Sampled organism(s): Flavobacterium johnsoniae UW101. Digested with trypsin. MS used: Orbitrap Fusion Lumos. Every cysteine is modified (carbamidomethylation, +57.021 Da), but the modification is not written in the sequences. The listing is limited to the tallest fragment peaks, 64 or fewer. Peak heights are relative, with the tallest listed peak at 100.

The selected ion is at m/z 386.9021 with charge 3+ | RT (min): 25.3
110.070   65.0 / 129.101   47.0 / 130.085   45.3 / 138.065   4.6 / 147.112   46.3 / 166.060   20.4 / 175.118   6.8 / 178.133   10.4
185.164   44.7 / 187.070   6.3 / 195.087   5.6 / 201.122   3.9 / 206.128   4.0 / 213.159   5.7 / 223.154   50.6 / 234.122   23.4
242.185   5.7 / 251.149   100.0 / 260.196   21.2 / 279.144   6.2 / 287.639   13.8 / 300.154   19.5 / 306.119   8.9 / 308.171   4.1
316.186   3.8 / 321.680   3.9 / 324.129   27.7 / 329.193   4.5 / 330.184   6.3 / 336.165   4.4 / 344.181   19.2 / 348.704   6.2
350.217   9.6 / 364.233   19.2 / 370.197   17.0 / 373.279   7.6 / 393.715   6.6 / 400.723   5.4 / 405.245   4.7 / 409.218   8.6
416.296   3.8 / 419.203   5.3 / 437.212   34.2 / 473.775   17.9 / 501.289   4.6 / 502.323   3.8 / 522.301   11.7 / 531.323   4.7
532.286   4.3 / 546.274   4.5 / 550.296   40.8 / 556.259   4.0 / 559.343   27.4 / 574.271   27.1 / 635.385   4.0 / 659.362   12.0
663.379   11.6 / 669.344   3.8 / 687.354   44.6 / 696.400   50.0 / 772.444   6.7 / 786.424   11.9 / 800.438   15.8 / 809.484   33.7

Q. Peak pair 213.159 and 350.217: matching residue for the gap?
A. The peaks are 137.058 apart, matching histidine (H) with residue mass 137.059.

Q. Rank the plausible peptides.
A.
* VLHLHGELLK - 99%

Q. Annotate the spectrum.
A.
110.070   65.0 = immonium H / 129.101   47.0 = y1-H2O / 130.085   45.3 = y1-NH3 / 138.065   4.6 = unassigned / 147.112   46.3 = y1 / 166.060   20.4 = unassigned / 175.118   6.8 = unassigned / 178.133   10.4 = unassigned
185.164   44.7 = a2 / 187.070   6.3 = internal GE / 195.087   5.6 = internal HG / 201.122   3.9 = unassigned / 206.128   4.0 = unassigned / 213.159   5.7 = b2 / 223.154   50.6 = internal LH-CO / 234.122   23.4 = unassigned
242.185   5.7 = y2-H2O / 251.149   100.0 = internal LH / 260.196   21.2 = y2 / 279.144   6.2 = unassigned / 287.639   13.8 = unassigned / 300.154   19.5 = internal GEL / 306.119   8.9 = internal HGE-H2O / 308.171   4.1 = internal LHG
316.186   3.8 = y8³⁺ / 321.680   3.9 = unassigned / 324.129   27.7 = internal HGE / 329.193   4.5 = b6²⁺ / 330.184   6.3 = unassigned / 336.165   4.4 = unassigned / 344.181   19.2 = unassigned / 348.704   6.2 = y6²⁺
350.217   9.6 = b3 / 364.233   19.2 = internal LHL / 370.197   17.0 = unassigned / 373.279   7.6 = y3 / 393.715   6.6 = b7²⁺ / 400.723   5.4 = unassigned / 405.245   4.7 = y7²⁺ / 409.218   8.6 = unassigned
416.296   3.8 = unassigned / 419.203   5.3 = unassigned / 437.212   34.2 = internal LHGE / 473.775   17.9 = y8²⁺ / 501.289   4.6 = internal LHLH / 502.323   3.8 = y4 / 522.301   11.7 = unassigned / 531.323   4.7 = unassigned
532.286   4.3 = unassigned / 546.274   4.5 = unassigned / 550.296   40.8 = unassigned / 556.259   4.0 = unassigned / 559.343   27.4 = y5 / 574.271   27.1 = unassigned / 635.385   4.0 = unassigned / 659.362   12.0 = unassigned
663.379   11.6 = unassigned / 669.344   3.8 = unassigned / 687.354   44.6 = unassigned / 696.400   50.0 = y6 / 772.444   6.7 = unassigned / 786.424   11.9 = b7 / 800.438   15.8 = unassigned / 809.484   33.7 = y7